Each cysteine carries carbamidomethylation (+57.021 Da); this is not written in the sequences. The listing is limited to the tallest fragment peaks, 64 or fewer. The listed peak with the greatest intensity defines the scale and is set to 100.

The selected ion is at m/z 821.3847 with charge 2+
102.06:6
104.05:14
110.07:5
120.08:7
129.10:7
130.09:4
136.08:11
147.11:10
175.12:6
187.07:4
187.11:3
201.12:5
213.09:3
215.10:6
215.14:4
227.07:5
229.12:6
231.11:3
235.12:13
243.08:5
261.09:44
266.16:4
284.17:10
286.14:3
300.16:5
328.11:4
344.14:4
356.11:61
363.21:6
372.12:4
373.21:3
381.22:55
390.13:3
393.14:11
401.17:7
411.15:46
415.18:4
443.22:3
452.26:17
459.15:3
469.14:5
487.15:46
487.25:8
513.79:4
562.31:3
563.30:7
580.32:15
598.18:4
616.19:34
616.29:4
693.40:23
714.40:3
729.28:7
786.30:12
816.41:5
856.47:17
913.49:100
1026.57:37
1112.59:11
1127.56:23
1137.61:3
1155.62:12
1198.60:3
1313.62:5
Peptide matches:
1. (pyro)-QDEMEIGYIQAPHK 99%
Mods: cyclisation to pyroglutamate on the N-terminus; Molecular formula: C72H108N18O24S; Calculated monoisotopic mass: 1640.7505 Da; Explained intensity: 76%; Cleavages seen: 12 of 13; Species: Homo sapiens
Labelled peaks:
102.06:6 (immonium E)
104.05:14 (immonium M)
110.07:5 (immonium H)
120.08:7 (?)
129.10:7 (y1-H2O)
130.09:4 (y1-NH3)
136.08:11 (immonium Y)
147.11:10 (y1)
175.12:6 (?)
187.07:4 (?)
187.11:3 (?)
201.12:5 (?)
213.09:3 (?)
215.10:6 (?)
215.14:4 (?)
227.07:5 (b2)
229.12:6 (?)
231.11:3 (?)
235.12:13 (internal-PH)
243.08:5 (internal-EM-H2O)
261.09:44 (internal-EM)
266.16:4 (y2-H2O)
284.17:10 (y2)
286.14:3 (?)
300.16:5 (internal-EIG)
328.11:4 (a3)
344.14:4 (?)
356.11:61 (b3)
363.21:6 (y3-H2O)
372.12:4 (internal-EME-H2O)
373.21:3 (?)
381.22:55 (y3)
390.13:3 (internal-EME)
393.14:11 (?)
401.17:7 (?)
411.15:46 (?)
415.18:4 (?)
443.22:3 (?)
452.26:17 (y4)
459.15:3 (a4)
469.14:5 (b4-H2O)
487.15:46 (b4)
487.25:8 (?)
513.79:4 (y9^2+)
562.31:3 (?)
563.30:7 (y5-NH3)
580.32:15 (y5)
598.18:4 (b5-H2O)
616.19:34 (b5)
616.29:4 (?)
693.40:23 (y6)
714.40:3 (?)
729.28:7 (b6)
786.30:12 (b7)
816.41:5 (?)
856.47:17 (y7)
913.49:100 (y8)
1026.57:37 (y9)
1112.59:11 (?)
1127.56:23 (?)
1137.61:3 (y10-H2O)
1155.62:12 (y10)
1198.60:3 (?)
1313.62:5 (?)

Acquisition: Material from Homo sapiens was analysed. Sample details: material: saliva; clinical group: healthy; fraction: 3. Fragmentation mode: HCD.